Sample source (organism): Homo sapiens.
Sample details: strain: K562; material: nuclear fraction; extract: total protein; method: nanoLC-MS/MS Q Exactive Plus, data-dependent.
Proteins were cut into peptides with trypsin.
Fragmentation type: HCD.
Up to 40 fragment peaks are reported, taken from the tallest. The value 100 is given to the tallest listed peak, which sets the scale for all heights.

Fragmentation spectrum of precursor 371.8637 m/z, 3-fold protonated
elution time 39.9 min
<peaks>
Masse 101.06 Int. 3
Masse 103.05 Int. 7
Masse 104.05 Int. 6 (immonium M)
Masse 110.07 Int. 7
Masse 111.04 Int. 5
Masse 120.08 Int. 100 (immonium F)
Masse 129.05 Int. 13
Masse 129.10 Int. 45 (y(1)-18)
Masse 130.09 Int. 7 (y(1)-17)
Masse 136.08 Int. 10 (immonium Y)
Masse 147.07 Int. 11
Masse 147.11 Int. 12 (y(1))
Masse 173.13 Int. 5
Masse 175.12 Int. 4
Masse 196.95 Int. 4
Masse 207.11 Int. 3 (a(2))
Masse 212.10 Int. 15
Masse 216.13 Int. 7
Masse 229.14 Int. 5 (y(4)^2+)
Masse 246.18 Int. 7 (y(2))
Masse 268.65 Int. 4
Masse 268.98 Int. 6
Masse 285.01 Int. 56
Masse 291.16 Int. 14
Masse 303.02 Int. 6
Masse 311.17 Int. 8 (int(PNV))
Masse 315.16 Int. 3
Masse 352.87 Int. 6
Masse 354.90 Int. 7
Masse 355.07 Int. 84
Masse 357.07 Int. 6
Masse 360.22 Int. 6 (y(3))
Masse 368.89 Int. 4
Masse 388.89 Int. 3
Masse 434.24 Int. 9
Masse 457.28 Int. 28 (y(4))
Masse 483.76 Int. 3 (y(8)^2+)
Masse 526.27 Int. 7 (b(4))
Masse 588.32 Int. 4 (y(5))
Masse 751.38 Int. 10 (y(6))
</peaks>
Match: FSKYMPNVK (secure, 99%)
Chemical formula: C52H80N12O13S
Calculated mass: 1112.5689 Da
Precursor error: +0.4 ppm
Bond coverage: 7 of 8
Organism: Homo sapiens
Neutral mass: 1112.569 Da
Stretches of unproven order: S2-K3